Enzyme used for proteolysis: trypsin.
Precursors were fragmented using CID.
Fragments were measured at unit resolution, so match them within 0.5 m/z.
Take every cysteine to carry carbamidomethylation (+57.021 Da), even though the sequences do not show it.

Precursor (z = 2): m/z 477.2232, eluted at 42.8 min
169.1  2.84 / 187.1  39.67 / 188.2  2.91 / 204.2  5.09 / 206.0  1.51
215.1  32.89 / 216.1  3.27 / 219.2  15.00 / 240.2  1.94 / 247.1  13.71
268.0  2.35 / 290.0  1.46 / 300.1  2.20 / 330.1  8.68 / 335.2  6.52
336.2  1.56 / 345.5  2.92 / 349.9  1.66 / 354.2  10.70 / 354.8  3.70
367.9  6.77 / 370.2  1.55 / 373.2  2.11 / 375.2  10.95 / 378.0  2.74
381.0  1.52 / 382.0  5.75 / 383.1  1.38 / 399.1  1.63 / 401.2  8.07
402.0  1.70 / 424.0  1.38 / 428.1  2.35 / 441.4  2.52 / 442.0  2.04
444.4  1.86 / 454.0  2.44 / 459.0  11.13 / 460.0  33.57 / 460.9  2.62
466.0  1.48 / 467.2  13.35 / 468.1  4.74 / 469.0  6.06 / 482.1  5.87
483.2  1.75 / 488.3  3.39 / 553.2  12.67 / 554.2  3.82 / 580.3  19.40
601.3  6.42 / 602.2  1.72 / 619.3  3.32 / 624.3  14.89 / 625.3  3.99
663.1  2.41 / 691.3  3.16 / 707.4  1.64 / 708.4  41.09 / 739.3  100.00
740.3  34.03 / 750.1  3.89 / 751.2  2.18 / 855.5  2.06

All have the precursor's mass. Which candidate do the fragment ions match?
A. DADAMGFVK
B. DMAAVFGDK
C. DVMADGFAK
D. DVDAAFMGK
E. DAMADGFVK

D.

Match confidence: 99%
What each peak is: 187.1 -> a(2)+; 204.2 -> y(2)+; 215.1 -> b(2)+; 330.1 -> b(3)+; 335.2 -> y(3)+; 401.2 -> b(4)+; 402.0 -> b(4)+ isotope; 482.1 -> y(4)+; 483.2 -> y(4)+ isotope; 553.2 -> y(5)+; 554.2 -> y(5)+ isotope; 601.3 -> b(6)-H2O+; 602.2 -> b(6)-H2O+ isotope; 619.3 -> b(6)+; 624.3 -> y(6)+; 625.3 -> y(6)+ isotope; 739.3 -> y(7)+; 740.3 -> y(7)+ isotope